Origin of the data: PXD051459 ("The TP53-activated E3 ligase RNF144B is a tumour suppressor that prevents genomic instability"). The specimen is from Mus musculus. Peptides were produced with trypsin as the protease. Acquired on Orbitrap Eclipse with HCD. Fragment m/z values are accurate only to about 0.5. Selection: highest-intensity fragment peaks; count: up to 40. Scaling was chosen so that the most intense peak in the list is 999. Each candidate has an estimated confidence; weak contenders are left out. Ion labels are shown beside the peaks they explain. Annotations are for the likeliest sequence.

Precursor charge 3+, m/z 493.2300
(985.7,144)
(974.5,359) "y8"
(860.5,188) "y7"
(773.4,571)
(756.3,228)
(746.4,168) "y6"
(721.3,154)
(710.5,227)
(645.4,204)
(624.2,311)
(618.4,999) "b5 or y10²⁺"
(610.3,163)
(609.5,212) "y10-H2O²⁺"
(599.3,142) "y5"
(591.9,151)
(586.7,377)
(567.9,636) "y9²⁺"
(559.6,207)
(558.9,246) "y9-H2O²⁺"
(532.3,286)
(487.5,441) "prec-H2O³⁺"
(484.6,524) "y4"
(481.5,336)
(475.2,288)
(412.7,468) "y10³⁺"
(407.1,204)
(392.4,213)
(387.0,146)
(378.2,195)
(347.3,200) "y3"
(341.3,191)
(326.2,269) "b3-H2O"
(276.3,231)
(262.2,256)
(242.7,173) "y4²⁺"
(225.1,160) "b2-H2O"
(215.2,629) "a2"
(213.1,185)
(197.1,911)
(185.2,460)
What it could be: {"EITC[Carbamidomethyl]NNFDHTVK": "99%"}
Mods: carbamidomethylation on C4
Theoretical neutral mass: 1476.6667 Da
Mass error: +1.0 ppm
Bond coverage: 8 of 11
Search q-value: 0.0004
Protein match: Structural maintenance of chromosomes flexible hinge domain-containing protein 1 (Smchd1, Q6P5D8)
Neutral mass: 1476.668 Da